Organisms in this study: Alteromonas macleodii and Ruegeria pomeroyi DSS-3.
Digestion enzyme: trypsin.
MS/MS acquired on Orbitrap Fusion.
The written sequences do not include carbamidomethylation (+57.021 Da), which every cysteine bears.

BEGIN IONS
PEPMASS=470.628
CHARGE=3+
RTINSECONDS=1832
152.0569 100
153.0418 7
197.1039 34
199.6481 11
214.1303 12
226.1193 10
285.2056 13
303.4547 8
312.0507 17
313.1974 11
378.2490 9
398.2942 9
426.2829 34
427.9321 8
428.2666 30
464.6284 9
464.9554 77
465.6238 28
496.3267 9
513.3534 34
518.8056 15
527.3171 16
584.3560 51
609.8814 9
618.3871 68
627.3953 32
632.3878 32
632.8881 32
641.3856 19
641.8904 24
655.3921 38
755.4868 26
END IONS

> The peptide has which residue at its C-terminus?
Residue: lysine (K).

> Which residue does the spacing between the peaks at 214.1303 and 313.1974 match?
Gap 99.0671: valine (V), residue mass 99.0684.

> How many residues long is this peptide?
The peptide has 13 residues.

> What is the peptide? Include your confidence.
GRVITGANKRPLK
P(correct): 0.99

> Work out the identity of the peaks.
464.9554 -> p-NH3+++, 584.3560 -> b6, 655.3921 -> b7, 426.2829 -> b4, 513.3534 -> y4, 197.1039 -> b2-NH3, 627.3953 -> a7, 632.8881 -> b12++ isotope, 632.3878 -> b12++, 755.4868 -> y6, 527.3171 -> b10++, 518.8056 -> b10-NH3++, 285.2056 -> a3, 214.1303 -> b2, 313.1974 -> b3, 378.2490 -> y6++, 464.6284 -> p-H2O+++, 496.3267 -> y4-NH3

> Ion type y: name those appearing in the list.
y4 and y6.

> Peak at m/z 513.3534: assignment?
m/z 513.3534 is labelled y4, which refers to the last 4 residues (RPLK), charge 1+.

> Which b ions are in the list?
b2, b3, b4, b6, b7, b10 and b12.

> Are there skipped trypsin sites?
2 (after R2 and K9).